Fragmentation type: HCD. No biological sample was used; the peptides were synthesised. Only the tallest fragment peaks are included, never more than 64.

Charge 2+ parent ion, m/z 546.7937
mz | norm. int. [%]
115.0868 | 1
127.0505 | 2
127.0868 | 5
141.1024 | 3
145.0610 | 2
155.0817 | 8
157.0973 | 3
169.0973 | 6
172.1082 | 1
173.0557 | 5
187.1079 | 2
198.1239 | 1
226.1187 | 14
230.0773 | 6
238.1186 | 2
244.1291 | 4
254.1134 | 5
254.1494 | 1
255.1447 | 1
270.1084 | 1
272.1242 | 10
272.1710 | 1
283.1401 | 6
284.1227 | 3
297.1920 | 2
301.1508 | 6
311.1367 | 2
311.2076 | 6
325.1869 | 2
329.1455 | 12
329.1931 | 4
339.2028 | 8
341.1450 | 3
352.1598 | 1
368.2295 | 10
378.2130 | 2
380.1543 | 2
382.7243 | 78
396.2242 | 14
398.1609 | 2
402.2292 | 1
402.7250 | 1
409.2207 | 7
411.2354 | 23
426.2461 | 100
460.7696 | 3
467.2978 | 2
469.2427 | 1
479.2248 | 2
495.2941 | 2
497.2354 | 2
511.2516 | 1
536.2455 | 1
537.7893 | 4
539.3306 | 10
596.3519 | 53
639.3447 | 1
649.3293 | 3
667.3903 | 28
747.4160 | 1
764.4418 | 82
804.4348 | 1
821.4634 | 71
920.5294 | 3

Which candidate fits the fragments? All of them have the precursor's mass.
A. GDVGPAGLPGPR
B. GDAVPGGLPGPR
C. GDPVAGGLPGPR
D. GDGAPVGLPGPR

A
b and y ions with a match: 16 for A, 9 for B, 10 for C and 11 for D.

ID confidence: 99%
Assigned peaks: {"int(GP-CO)": 127.0868, "int(PA-CO)": 141.1024, "a2": 145.0610, "int(GP)": 155.0817, "int(VG)": 157.0973, "int(PA)": 169.0973, "b2": 173.0557, "int(GPA)": 226.1187, "a3": 244.1291, "b3-H2O": 254.1134, "int(VGP)": 254.1494, "y2-NH3": 255.1447, "b3": 272.1242, "y2": 272.1710, "int(GPAG)": 283.1401, "a4": 301.1508, "b4-H2O": 311.1367, "int(VGPA)": 325.1869, "b4": 329.1455, "y3": 329.1931, "int(PAGL)": 339.2028, "y8++": 382.7243, "y9-NH3++": 402.7250, "y4-NH3": 409.2207, "y9++": 411.2354, "y4": 426.2461, "y10++": 460.7696, "a6": 469.2427, "b6-H2O": 479.2248, "b6": 497.2354, "b7-H2O": 536.2455, "precursor-H2O++": 537.7893, "y5": 539.3306, "y6": 596.3519, "b8-H2O": 649.3293, "y7": 667.3903, "y8-NH3": 747.4160, "y8": 764.4418, "y9-NH3": 804.4348, "y9": 821.4634, "y10": 920.5294}